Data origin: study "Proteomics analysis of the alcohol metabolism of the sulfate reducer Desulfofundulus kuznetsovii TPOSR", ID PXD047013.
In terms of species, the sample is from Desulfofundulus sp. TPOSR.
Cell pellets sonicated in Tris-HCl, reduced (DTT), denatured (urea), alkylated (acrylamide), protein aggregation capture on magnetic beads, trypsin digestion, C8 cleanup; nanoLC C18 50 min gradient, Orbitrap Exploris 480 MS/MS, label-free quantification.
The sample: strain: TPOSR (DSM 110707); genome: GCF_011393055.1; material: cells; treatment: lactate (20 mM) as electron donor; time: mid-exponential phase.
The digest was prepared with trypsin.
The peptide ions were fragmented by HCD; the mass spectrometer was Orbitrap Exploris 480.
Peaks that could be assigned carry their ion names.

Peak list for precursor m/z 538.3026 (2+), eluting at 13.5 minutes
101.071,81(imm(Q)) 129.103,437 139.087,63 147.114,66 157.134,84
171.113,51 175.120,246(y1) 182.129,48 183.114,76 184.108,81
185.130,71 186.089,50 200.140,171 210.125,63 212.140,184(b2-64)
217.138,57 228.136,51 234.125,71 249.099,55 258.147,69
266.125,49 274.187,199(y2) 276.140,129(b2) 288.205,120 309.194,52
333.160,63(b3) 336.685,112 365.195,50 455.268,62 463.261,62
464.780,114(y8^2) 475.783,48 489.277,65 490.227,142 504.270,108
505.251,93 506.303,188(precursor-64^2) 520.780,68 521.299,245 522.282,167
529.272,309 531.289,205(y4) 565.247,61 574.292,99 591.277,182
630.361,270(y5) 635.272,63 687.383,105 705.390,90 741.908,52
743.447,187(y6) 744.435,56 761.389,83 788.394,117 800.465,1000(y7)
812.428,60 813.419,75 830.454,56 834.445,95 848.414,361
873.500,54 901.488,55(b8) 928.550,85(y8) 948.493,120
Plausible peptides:
  M[Oxidation]KGIVQEVR - 50%
  M[Oxidation]KGLVQEVR - 50%
Neutral mass: 1074.591 Da